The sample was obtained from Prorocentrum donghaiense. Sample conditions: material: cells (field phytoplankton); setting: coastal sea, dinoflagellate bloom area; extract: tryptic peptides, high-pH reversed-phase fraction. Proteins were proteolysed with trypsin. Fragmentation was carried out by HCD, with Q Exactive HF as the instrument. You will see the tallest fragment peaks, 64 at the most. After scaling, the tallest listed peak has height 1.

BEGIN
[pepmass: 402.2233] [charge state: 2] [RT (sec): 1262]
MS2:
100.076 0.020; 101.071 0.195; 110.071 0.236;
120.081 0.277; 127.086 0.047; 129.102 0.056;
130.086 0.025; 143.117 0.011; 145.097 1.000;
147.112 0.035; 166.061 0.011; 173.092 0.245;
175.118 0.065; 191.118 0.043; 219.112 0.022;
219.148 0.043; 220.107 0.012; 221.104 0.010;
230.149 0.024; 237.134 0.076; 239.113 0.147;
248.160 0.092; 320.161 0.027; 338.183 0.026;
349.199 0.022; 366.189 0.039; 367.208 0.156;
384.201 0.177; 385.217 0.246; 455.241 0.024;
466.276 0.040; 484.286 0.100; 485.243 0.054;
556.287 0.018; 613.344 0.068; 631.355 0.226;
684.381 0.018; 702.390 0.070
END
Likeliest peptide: TAFVHTK
Assignment confidence: confident
Modifications: none | Molecular formula: C37H58N10O10 | Precursor error: -2.1 ppm | Share of listed intensity explained: 87% | Bond coverage: 6 of 6 | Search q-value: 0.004 | Termini: one end was not made by the enzyme | Residues the ladder does not order: none
What each peak is: 110.07 is Imm-H, 120.08 is Imm-F, 129.10 is y1-H2O, 130.09 is y1-NH3, 145.10 is a2, 147.11 is y1, 173.09 is b2, 191.12 is internal AF-CO, 219.11 is internal AF, 221.10 is internal HT-H2O, 230.15 is y2-H2O, 237.13 is internal VH, 239.11 is internal HT, 248.16 is y2, 320.16 is b3, 338.18 is internal VHT, 367.21 is y3-H2O, 384.20 is internal FVH, 385.22 is y3, 455.24 is internal AFVH, 466.28 is y4-H2O, 484.29 is y4, 556.29 is b5, 613.34 is y5-H2O, 631.36 is y5, 684.38 is y6-H2O, 702.39 is y6